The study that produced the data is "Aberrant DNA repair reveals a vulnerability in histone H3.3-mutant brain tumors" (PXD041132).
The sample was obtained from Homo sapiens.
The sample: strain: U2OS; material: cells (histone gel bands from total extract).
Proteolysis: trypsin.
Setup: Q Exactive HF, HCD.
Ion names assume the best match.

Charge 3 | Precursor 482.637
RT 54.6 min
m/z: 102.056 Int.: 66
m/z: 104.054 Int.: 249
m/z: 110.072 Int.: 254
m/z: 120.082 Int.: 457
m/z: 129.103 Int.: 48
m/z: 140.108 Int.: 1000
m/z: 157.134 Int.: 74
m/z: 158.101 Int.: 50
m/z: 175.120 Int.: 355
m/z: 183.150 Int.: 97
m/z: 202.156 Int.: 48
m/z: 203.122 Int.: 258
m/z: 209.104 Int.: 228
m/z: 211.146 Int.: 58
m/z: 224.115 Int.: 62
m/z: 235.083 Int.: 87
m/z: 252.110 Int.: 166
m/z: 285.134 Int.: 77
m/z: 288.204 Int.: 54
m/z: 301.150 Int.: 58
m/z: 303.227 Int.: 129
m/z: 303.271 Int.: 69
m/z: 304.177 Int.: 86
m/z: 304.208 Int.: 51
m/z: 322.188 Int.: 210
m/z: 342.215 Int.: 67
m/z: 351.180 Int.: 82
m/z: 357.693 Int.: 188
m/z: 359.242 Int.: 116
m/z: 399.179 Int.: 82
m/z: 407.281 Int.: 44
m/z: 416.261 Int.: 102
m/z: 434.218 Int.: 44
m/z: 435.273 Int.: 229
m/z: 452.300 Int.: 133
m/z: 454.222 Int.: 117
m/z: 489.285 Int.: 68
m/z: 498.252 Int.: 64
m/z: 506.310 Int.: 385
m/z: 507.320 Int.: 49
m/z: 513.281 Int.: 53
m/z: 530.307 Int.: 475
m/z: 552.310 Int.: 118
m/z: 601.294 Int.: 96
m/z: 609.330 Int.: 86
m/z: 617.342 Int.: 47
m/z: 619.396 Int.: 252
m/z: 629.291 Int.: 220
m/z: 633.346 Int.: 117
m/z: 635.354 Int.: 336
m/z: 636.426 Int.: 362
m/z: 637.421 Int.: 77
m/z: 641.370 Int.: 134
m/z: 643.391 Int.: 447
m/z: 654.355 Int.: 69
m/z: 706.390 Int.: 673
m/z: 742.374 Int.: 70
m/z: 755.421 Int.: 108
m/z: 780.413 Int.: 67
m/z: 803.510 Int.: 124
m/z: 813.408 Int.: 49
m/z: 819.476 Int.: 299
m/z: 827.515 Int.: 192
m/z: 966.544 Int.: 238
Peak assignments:
- 175.120: y1
- 288.204: y2
- 416.261: y3
- 530.307: y4
- 643.391: y5
- 827.515: y6
- 209.104: b2
- 322.188: b3
- 435.273: b4
- 619.396: b5
- 803.510: b6
- 513.281: y4-NH3
- 304.177: b3-H2O
- 407.281: a4
- 110.072: imm(H)
Leading candidate: HALIK[Propionyl]K[Propionyl]LNQLR, 90%
Share of listed intensity explained: 29%
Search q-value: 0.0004
Protein's organism: Homo sapiens
Observed mass: 1444.889 Da